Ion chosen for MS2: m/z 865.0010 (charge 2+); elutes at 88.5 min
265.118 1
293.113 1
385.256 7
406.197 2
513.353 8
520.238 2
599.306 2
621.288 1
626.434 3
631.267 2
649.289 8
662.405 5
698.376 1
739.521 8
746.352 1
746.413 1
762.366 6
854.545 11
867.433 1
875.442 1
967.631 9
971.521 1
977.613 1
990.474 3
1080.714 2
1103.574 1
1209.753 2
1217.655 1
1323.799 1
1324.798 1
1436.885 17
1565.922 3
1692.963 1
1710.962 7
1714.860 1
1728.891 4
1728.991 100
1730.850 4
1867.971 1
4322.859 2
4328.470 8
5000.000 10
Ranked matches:
#1 YELNELIDLIKPIR (99%)
Modifications: none
Elemental formula: C80H133N19O23
Theoretical neutral mass: 1727.9822 Da
Mass error: +3.0 ppm
Bond coverage: 11 of 13
Residues whose order the peaks leave open: P12-R14
Ions assigned:
a2 265.118
b2 293.113
y3 385.256
b3 406.197
y4 513.353
b4 520.238
a5 621.288
y5 626.434
b5-H2O 631.267
b5 649.289
y11 2+ 662.405
y6 739.521
b6 762.366
y7 854.545
b7 875.442
y8 967.631
b8 990.474
y9 1080.714
b9 1103.574
y10 1209.753
y11 1323.799
y11 isotope 1324.798
y12 1436.885
y13 1565.922
precursor 1728.991

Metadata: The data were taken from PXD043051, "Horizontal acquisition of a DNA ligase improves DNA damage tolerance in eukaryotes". The sample comes from Adineta vaga. Experimental condition: material: whole animal soluble protein extract. Enzymatic digestion was performed using trypsin. Instrument used: timsTOF Pro.